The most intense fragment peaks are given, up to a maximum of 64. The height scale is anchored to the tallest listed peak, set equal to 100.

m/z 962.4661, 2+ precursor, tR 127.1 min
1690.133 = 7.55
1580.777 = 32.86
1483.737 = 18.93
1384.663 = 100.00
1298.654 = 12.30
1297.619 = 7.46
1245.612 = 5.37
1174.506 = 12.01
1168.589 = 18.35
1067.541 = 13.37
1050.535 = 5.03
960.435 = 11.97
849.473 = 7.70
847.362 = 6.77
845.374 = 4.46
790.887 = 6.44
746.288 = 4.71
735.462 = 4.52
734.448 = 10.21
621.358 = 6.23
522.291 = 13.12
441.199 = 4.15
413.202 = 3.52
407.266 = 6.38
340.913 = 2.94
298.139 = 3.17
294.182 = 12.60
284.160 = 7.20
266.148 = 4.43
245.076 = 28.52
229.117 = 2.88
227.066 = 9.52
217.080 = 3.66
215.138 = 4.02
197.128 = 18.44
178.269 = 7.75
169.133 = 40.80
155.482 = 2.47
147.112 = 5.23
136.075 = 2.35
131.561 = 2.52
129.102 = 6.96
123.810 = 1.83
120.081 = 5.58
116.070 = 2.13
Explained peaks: y1 = 147.112; y2 = 294.182; y3 = 407.266; y4 = 522.291; y5 = 621.358; y6 = 734.448; y7 = 849.473; y8 = 1067.541; y9 = 1168.589; y10 = 1297.619; y11 = 1384.663; y12 = 1483.737; y13 = 1580.777; y13++ = 790.887; b2 = 245.076; b4 = 441.199; y1-H2O = 129.102; b2-H2O = 227.066; a2 = 217.080; a4 = 413.202; internal-VP-CO = 169.133; internal-VP = 197.128; internal-DL = 229.117; internal-PVS-H2O = 266.148; internal-PVS = 284.160; F immonium = 120.081
Hits: {"EDVPVSETW[Dioxidation]DLVDLFK": "90%"}
PTMs: dioxidation on W9 | Calculated monoisotopic mass: 1922.9149 Da | Intensity explained: 79% | Backbone bonds with an ion: 14 of 15 | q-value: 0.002 | Precursor neutral mass: 1922.918 Da | Residues whose order the peaks leave open: E1-D2

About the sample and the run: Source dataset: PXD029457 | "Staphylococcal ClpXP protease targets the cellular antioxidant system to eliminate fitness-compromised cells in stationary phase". Sample organism: Staphylococcus aureus. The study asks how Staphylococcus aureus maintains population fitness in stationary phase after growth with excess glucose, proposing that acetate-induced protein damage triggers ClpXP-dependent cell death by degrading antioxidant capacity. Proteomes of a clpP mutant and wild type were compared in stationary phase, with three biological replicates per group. The digest was prepared with trypsin. MS used: Orbitrap Fusion Lumos.